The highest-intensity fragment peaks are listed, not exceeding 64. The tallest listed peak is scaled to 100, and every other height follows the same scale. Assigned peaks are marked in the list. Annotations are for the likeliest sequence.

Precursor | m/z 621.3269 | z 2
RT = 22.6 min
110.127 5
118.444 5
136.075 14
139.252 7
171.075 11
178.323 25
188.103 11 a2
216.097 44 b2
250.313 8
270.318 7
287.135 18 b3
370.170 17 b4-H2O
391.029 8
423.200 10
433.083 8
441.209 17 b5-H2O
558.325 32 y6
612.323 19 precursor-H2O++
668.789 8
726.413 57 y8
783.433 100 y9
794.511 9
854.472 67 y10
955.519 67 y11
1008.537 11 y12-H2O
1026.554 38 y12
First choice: NTATAGPAPVTGGK, highly likely, 90%
Formula: C52H88N16O19 | Precursor mass error: -1.5 ppm | Backbone bonds with an ion: 6 of 13 | Order not shown by the fragments: N1-T2, P7-A8, P9-K14

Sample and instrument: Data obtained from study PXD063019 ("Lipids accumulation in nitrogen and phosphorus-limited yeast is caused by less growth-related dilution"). The study covers Yarrowia lipolytica and Rhodotorula toruloides. Sample details: strain: IFO0880; material: cells; method: label-free data-dependent acquisition, Orbitrap Fusion Lumos. Proteins were cut into peptides with trypsin. Fragmentation = HCD.